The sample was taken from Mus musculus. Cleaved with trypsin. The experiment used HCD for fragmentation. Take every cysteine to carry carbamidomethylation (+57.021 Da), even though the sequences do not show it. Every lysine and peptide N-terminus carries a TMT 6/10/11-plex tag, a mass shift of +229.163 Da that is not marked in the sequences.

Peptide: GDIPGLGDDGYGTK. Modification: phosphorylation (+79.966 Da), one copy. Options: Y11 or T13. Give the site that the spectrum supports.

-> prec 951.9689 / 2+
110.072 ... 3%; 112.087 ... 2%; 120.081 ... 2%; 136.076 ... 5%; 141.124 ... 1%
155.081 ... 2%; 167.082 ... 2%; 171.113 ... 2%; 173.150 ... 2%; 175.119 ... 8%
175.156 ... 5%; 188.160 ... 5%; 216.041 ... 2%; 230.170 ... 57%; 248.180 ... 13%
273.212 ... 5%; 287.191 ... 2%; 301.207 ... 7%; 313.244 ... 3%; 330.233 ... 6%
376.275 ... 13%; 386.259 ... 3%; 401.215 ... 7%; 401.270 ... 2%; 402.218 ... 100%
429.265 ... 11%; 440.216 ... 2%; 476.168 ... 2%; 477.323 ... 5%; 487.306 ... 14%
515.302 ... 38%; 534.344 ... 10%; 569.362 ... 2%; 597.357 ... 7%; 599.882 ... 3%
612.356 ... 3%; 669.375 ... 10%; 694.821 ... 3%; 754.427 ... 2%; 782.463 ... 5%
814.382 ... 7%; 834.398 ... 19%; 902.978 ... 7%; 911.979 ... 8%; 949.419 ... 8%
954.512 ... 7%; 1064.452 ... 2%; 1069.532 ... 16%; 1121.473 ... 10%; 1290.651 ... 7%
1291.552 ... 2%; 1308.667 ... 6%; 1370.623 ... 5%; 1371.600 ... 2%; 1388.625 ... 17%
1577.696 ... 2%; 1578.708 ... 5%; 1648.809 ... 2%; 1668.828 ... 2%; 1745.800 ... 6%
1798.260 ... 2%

Modification at Y11 explains y2+ at 477.323 and y3+ at 534.344; modification at T13 does not. GDIPGLGDDGY[Phospho]GTK, with Y11 as the site.

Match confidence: almost certain
Assignments: 402.218: b2+ | 230.170: cleaved tag | 515.302: b3+ | 834.398: y5+ | 1388.625: y11+ | 1069.532: b9+ | 487.306: a3+ | 376.275: y1+ | 534.344: y3+ | 669.375: b5+ | 1121.473: y8+ | 949.419: y6+ | 902.978: precursor-H3PO4++ | 954.512: b8+ | 136.076: Imm-Y | 782.463: b6+ | 477.323: y2+ | 1370.623: y11-H2O+ | 612.356: b4+ | 694.821: y11++ | 1371.600: y11-NH3+ | 287.191: b1+ | 216.041: Imm-Y(ph) | 171.113: int GL | 1064.452: y7+ | 440.216: int PGLGD | 155.081: int PG